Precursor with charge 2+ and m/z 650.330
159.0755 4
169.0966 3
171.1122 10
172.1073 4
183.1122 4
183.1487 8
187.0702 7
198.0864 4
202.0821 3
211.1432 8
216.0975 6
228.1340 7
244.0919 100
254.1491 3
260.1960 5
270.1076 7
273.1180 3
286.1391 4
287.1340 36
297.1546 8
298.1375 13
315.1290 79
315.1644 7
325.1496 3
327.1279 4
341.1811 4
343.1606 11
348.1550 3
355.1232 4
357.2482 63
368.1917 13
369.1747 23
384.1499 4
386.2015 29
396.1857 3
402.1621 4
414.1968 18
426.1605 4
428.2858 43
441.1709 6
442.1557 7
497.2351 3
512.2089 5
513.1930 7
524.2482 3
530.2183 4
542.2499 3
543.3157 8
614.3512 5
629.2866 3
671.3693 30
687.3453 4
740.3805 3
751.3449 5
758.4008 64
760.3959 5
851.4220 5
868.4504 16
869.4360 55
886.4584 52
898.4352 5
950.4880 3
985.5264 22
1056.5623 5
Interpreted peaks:
260.1960  y2 +IK
357.2482  y3 +P
428.2858  y4 +A
543.3157  y5 +D
614.3512  y6 +A
671.3693  y7 +G
758.4008  y8 +S
886.4584  y9 +Q
985.5264  y10 +V
1056.5623  y11 +A
244.0919  b3 +AGD
315.1290  b4 +A
414.1968  b5 +V
542.2499  b6 +Q
629.2866  b7 +S
868.4504  y9-H2O
869.4360  y9-NH3
396.1857  b5-H2O
524.2482  b6-H2O
216.0975  a3
287.1340  a4
386.2015  a5
159.0755  internal DA-CO
169.0966  internal AP
171.1122  internal AV
183.1487  internal PI-CO
187.0702  internal DA
211.1432  internal PI
228.1340  internal VQ
273.1180  internal QSG
286.1391  internal DAV
297.1546  internal VQS-H2O
315.1644  internal VQS
343.1606  internal GDAV
Top hit: AGDAVQSGADAPIK
Conf.: 0.99
Molecular formula: C54H90N16O21
Cleavages seen: 10 of 13
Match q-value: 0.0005
Neutral mass: 1298.645 Da

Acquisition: Proteins were proteolysed with trypsin. Fragmentation: HCD; instrument: Q Exactive.